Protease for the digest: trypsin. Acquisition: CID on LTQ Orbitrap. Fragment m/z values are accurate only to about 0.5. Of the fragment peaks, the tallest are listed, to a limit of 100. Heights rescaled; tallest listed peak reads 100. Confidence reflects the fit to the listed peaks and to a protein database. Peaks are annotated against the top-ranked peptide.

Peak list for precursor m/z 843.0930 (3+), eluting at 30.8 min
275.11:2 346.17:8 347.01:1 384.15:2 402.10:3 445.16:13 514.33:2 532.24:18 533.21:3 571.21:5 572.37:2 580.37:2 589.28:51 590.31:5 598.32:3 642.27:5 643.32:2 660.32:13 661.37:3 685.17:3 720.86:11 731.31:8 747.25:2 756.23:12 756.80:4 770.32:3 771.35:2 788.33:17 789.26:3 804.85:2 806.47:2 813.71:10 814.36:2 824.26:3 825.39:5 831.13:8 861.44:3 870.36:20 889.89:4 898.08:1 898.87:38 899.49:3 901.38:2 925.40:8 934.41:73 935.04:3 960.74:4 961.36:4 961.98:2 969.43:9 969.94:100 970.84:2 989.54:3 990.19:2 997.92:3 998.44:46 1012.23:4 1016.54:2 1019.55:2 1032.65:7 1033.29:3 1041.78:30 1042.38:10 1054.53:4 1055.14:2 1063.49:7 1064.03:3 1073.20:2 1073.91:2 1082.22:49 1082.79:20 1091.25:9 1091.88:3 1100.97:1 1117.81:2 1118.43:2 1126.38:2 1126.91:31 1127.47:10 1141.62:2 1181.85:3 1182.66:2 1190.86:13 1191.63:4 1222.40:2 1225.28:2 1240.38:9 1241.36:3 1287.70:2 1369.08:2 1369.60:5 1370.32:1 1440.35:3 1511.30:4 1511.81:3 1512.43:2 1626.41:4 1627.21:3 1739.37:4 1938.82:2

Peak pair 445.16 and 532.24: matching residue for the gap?
gap=87.08; residue=serine (S); residue mass=87.03

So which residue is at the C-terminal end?
K, that is, lysine.

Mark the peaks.
275.11 y2 +QK
346.17 y3 +A
445.16 y4 +V
532.24 y5 +S
589.28 y6 +G
660.32 y7 +A
731.31 y8 +A
788.33 y9 +G
901.38 y10 +L
1063.49 y22++
402.10 b5
598.32 b7 +PV
1127.47 b12
1240.38 b13 +I
1369.60 b14 +E
720.86 b15++ +A
1511.81 b16 +A
756.23 b16++
813.71 b17++ +D
898.87 b19++ +LG
934.41 b20++ +A
1938.82 b21 +A
969.94 b21++
998.44 b22++ +G
1041.78 b23++ +S
1091.25 b24++ +V
1126.91 b25++ +A
1190.86 b26++ +Q
642.27 y7-H2O
770.32 y9-H2O
1054.53 y22-H2O++
804.85 b17-H2O++
861.44 b18-H2O++
889.89 b19-H2O++
925.40 b20-H2O++
989.54 b22-H2O++
1082.22 b24-H2O++
870.36 b18++ or a10
533.21 y5 M+1
590.31 y6 M+1
643.32 y7-H2O M+1
661.37 y7 M+1
771.35 y9-H2O M+1
789.26 y9 M+1
1241.36 b13 M+1

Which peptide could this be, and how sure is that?
ATGATPVSNVNDIEAADLGAAGSVAQK (confident)

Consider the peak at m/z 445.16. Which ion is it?
It is y4 at m/z 445.16: the last 4 residues (VAQK), charge 1+.

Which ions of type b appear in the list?
b5, b7, b12, b13, b14, b15, b16, b17, b19, b20, b21, b22, b23, b24, b25 and b26.

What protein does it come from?
Thermosome subunit alpha (thsA, Q9HN70, Halobacterium salinarum), residues 324 to 350.